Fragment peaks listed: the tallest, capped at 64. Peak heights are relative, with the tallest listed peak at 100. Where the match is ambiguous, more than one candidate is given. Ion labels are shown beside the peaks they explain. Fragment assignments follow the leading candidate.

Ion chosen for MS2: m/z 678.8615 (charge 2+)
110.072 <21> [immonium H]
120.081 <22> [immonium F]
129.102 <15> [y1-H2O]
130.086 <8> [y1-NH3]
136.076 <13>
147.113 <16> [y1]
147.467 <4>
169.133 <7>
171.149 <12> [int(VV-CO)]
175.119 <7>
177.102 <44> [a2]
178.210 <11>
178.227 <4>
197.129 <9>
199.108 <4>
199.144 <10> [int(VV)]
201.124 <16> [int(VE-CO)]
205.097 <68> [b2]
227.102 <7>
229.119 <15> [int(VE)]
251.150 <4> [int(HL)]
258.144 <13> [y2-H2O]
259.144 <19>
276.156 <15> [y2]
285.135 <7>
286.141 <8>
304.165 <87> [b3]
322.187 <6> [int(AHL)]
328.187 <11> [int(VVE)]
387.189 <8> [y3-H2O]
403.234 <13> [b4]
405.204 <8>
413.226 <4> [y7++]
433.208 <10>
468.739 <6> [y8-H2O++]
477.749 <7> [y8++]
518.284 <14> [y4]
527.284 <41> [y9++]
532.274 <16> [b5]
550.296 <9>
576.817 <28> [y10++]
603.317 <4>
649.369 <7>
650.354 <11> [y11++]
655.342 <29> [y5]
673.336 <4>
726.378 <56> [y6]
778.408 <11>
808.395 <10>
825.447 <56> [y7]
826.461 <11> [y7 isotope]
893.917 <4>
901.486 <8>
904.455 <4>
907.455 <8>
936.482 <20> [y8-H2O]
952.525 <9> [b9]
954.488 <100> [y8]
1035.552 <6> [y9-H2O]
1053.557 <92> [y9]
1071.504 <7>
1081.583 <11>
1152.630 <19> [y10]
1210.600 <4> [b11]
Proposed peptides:
1) GFVVEVAHLEEK: 99%
Modifications: none
Elemental formula: C62H97N15O19
Calculated monoisotopic mass: 1355.7085 Da
Mass error: -0.1 ppm
Explained intensity: 82%
Cleavages seen: 11 of 11
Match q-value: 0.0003
Specificity: one end was not made by the enzyme
Residues whose order the peaks leave open: none

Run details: Synthetic tryptic peptide pools, 1 h LC gradient, Orbitrap Fusion Lumos, DDA with HCD, ion trap CID, ETD fragmentation methods. Conditions of this sample: run type: standard; material: synthetic tryptic peptide pool. Ion dissociation was performed by HCD. The peptides are synthetic standards.